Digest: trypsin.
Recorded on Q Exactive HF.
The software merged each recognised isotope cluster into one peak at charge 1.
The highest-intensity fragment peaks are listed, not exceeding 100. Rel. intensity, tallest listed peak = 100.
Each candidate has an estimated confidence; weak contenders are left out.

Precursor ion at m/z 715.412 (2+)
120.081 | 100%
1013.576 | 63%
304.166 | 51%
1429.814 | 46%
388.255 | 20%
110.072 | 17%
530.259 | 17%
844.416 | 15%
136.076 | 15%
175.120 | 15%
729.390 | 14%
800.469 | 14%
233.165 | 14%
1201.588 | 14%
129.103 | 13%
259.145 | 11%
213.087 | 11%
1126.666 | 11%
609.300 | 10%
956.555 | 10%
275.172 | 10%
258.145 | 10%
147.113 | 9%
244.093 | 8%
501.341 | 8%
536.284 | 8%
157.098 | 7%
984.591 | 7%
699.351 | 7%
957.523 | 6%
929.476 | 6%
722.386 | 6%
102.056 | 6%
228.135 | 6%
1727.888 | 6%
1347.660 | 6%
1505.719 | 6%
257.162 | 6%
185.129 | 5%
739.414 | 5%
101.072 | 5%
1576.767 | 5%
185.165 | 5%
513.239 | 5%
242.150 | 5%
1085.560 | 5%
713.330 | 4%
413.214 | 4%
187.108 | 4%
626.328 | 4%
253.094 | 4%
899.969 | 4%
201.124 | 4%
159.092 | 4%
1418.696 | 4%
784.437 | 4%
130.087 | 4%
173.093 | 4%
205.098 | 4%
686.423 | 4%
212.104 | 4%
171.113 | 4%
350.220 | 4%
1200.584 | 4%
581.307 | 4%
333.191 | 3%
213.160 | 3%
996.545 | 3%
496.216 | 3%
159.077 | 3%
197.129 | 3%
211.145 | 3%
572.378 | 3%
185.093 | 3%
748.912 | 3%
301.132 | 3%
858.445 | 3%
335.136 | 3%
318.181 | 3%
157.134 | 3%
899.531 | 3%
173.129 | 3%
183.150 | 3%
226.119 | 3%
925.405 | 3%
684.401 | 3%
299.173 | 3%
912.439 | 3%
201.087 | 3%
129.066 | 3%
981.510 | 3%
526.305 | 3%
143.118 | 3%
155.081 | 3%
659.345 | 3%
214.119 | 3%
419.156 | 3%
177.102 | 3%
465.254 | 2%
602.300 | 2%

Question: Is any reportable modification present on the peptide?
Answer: No reportable modification.

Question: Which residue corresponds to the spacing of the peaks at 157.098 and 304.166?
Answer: The separation is 147.068, consistent with phenylalanine (F) at residue mass 147.068.

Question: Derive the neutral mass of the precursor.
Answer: Take the m/z, subtract 1.00728, multiply what remains by 2, and you get 1428.809 Da.

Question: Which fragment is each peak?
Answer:
y(1)+	147.113
y(2)+	275.172
y(3)+	388.255
y(4)+	501.341
y(5)+	572.378
y(6)+	686.423
y(7)+	800.469
y(8)+	899.531
y(9)+	956.555
y(10)+	1013.576
y(11)+	1126.666
b(2)+	157.098
b(3)+	304.166
b(9)+	858.445
b(10)+	929.476
y(1)-NH3+	130.087
y(2)-H2O+	257.162
y(2)-NH3+	258.145
y(10)-NH3+	996.545
a(2)+	129.103
parent+	1429.814
IG-CO internal	143.118
AL-CO internal	157.134
IG internal	171.113
GF-CO internal	177.102
AL internal	185.129
GF internal	205.098
VN internal	214.119
IGG internal	228.135
IQ internal	242.150
NAL internal	299.173
GFI internal	318.181
NNAL internal	413.214
Q immonium	101.072
F immonium	120.081

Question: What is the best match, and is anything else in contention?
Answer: VGFIGGVNNALIQK, probability 0.99

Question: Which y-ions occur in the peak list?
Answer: y1, y2, y3, y4, y5, y6, y7, y8, y9, y10 and y11.